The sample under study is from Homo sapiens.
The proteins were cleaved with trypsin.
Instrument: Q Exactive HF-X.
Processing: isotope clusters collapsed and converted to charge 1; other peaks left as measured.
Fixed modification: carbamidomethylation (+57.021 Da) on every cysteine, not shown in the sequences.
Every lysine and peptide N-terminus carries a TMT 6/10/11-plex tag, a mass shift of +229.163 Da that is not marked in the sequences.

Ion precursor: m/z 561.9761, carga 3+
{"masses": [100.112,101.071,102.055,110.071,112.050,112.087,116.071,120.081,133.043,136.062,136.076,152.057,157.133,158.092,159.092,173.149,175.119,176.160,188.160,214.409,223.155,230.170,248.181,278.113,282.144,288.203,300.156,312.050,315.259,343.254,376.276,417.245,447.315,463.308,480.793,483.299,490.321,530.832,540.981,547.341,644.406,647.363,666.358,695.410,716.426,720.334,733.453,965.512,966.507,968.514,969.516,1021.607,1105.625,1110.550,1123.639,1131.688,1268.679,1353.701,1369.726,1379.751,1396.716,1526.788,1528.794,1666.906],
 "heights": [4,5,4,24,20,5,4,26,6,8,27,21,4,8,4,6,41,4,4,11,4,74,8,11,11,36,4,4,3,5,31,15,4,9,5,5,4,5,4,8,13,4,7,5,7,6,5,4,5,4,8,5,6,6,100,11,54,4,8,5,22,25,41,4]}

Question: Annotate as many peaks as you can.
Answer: 175.119: y1 +R, 288.203: y2 +L, 417.245: y3 +E, 720.334: y6 +GMD, 1353.701: y9 +FKE, 1021.607: b5, 1396.716: b8 +MDE, 158.092: y1-17, 102.055: imm E, 112.087: imm R-17, 120.081: imm F, 230.170: cleaved tag

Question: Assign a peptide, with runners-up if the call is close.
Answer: {"TFKEGMDELR": "99%"}